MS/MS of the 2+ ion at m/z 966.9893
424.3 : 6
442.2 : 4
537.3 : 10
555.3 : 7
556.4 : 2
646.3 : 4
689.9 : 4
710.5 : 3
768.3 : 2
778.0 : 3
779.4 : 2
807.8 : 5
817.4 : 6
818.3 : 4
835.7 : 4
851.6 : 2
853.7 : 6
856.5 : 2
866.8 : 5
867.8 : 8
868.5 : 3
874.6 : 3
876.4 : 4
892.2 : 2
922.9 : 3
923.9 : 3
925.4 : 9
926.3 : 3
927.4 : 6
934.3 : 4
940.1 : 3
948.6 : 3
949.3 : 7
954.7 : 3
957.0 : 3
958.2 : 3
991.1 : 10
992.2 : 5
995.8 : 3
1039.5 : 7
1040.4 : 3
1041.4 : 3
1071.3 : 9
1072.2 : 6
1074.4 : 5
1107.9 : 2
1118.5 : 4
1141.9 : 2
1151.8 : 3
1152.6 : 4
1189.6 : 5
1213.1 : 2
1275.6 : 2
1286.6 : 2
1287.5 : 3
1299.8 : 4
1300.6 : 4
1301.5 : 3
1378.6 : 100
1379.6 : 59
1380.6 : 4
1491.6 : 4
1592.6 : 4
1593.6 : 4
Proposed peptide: VQITIPELNPEM[+15.9949]DVYR (prob. 0.90)
Monoisotopic mass: 1931.9663 Da | Matched intensity: 54% | Bonds covered: 5 of 15 | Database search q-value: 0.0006 | Protein match: adenylate kinase (KP509_13G038800, A0A8T2TKA4) | Protein positions: 361-376 | Species: Ceratopteris richardii | Order not shown by the fragments: V1-T4, P6-E7, P10-R16
Fragment assignments: 1378.6 is y11, 1379.6 is y11 iso1, 537.3 is b5-H2O, 925.4 is y7, 555.3 is b5, 1039.5 is y8, 424.3 is b4-H2O, 689.9 is y11++, 1491.6 is y12, 876.4 is b8-H2O, 1152.6 is y9, 442.2 is b4, 926.3 is y7 iso1, 1040.4 is y8 iso1, 556.4 is b5 iso1

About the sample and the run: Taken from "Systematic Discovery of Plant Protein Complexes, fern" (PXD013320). Species sampled: Ceratopteris richardii. Sample conditions: run type: fraction series; material: frond extract; extract: native extract, size exclusion chromatography. Enzymatic digestion was performed using trypsin. Recorded on Orbitrap Fusion. The fragment scans are low resolution (about ±0.5 m/z).